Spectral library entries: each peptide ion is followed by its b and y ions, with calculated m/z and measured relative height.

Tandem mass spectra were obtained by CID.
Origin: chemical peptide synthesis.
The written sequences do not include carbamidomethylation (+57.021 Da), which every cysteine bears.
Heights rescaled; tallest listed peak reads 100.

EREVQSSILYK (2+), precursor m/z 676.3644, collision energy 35
286.151 4 b2+
310.176 35 y2+
312.192 1 y5++
321.664 1 b5++
365.180 1 b6++
408.696 2 b7++
415.194 3 b3+
419.737 1 y7++
423.260 20 y3+
465.238 4 b8++
469.271 1 y8++
514.262 4 b4+
521.780 3 b9++
536.344 5 y4+
603.312 3 b10++
611.843 91 y10++
623.376 5 y5+
642.321 9 b5+
710.408 10 y6+
729.353 4 b6+
816.385 14 b7+
838.467 5 y7+
929.469 54 b8+
937.535 5 y8+
1042.553 100 b9+
1066.578 7 y9+
1205.616 40 b10+
1222.679 1 y10+

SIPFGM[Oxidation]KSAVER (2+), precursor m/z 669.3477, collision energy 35
201.123 1 b2+
298.176 1 b3+
304.162 1 y2+
389.202 1 b7++
403.230 1 y3+
418.718 1 y7++
432.718 1 b8++
445.245 1 b4+
447.229 1 y8++
468.236 1 b9++
474.267 1 y4+
502.266 1 b5+
520.763 1 y9++
561.299 3 y5+
569.290 100 y10++
582.292 1 b11++
625.832 1 y11++
649.301 1 b6+
689.394 1 y6+
777.396 1 b7+
836.429 1 y7+
864.428 1 b8+
893.451 3 y8+
935.466 1 b9+
1034.534 1 b10+
1040.519 1 y9+
1137.572 4 y10+
1163.577 1 b11+

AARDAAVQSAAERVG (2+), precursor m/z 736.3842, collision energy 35
299.183 8 b3+
328.180 1 b7++
331.209 21 y3+
345.182 1 y7++
392.209 1 b8++
409.212 1 y8++
414.210 30 b4+
460.251 4 y4+
471.244 3 b10++
485.247 6 b5+
494.265 1 y10++
506.762 1 b11++
531.289 8 y5+
556.284 9 b6+
571.283 1 b12++
587.297 1 y12++
602.326 11 y6+
649.334 100 b13++
655.352 21 b7+
665.347 9 y13++
689.358 27 y7+
698.868 21 b14++
700.866 9 y14++
783.411 22 b8+
817.416 33 y8+
870.443 10 b9+
916.485 27 y9+
941.480 18 b10+
987.522 22 y10+
1012.517 19 b11+
1058.559 66 y11+
1141.560 40 b12+
1173.586 28 y12+
1297.661 1 b13+

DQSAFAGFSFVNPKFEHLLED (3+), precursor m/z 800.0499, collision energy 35
244.093 4 b2+
263.087 1 y2+
331.125 2 b3+
376.171 1 y3+
378.182 1 y6++
402.162 2 b4+
489.255 1 y4+
549.230 4 b5+
564.290 1 y9++
620.267 6 b6+
621.312 9 y10++
626.314 1 y5+
670.846 2 y11++
677.289 1 b7+
744.380 5 y12++
748.862 1 b14++
787.896 9 y13++
822.396 1 b15++
824.357 2 b8+
861.430 9 y14++
886.918 1 b16++
889.941 56 y15++
902.425 1 y7+
911.389 1 b9+
925.460 50 y16++
955.447 1 b17++
998.994 75 y17++
1011.989 3 b18++
1030.520 1 y8+
1034.512 37 y18++
1058.458 1 b10+
1078.028 100 y19++
1127.573 1 y9+
1133.052 1 b20++
1157.526 1 b11+
1241.616 1 y10+
1271.569 1 b12+
1340.684 1 y11+
1487.753 1 y12+
1574.785 1 y13+
1772.828 1 b16+
1778.875 1 y15+
1849.912 1 y16+

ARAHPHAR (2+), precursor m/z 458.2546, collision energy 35
175.119 74 y1+
228.146 43 b2+
246.156 10 y2+
299.183 2 b3+
344.686 98 y6++
371.199 33 b7++
383.215 6 y3+
422.736 26 y7++
480.268 3 y4+
533.294 1 b5+
617.327 6 y5+
670.353 12 b6+
688.364 56 y6+
741.390 100 b7+
844.465 2 y7+

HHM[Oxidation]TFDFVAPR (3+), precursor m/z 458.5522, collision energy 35
138.066 1 b2++
172.108 1 y3++
175.119 14 y1+
221.642 6 y4++
262.108 34 b4++
272.172 20 y2+
275.125 6 b2+
295.176 24 y5++
335.642 27 b5++
343.209 100 y3+
352.690 5 y6++
393.155 71 b6++
422.160 16 b3+
426.224 8 y7++
442.277 64 y4+
466.690 44 b7++
516.224 46 b8++
523.208 7 b4+
550.266 6 y9++
551.742 18 b9++
589.346 26 y5+
600.269 4 b10++
670.277 11 b5+
704.373 52 y6+
785.304 28 b6+
851.441 1 y7+
932.372 9 b7+
952.489 1 y8+
1031.440 1 b8+
1102.477 1 b9+

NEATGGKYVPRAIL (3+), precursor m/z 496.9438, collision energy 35
244.093 20 b2+
245.186 3 y2+
285.192 10 y5++
315.130 5 b3+
316.223 4 y3+
334.726 2 y6++
411.193 6 b8++
416.178 6 b4+
416.258 6 y7++
460.727 31 b9++
472.324 2 y4+
480.305 6 y8++
509.254 4 b10++
530.221 1 b6+
537.327 18 y10++
569.377 82 y5+
587.304 2 b11++
587.851 40 y11++
622.823 1 b12++
623.369 100 y12++
658.315 2 b7+
668.445 3 y6+
679.365 29 b13++
687.891 13 y13++
821.379 13 b8+
831.509 2 y7+
920.447 2 b9+

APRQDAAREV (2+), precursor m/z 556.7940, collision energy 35
169.097 1 b2+
247.129 1 y2+
273.156 1 y5++
284.646 1 b5++
320.164 1 b6++
325.198 6 b3+
355.683 1 b7++
403.230 3 y3+
433.733 40 b8++
453.257 4 b4+
472.749 32 y8++
474.267 6 y4+
498.254 42 b9++
521.275 8 y9++
545.304 100 y5+
568.284 93 b5+
639.321 7 b6+
660.331 6 y6+
710.358 11 b7+
788.390 18 y7+
866.459 1 b8+
944.491 1 y8+
995.502 1 b9+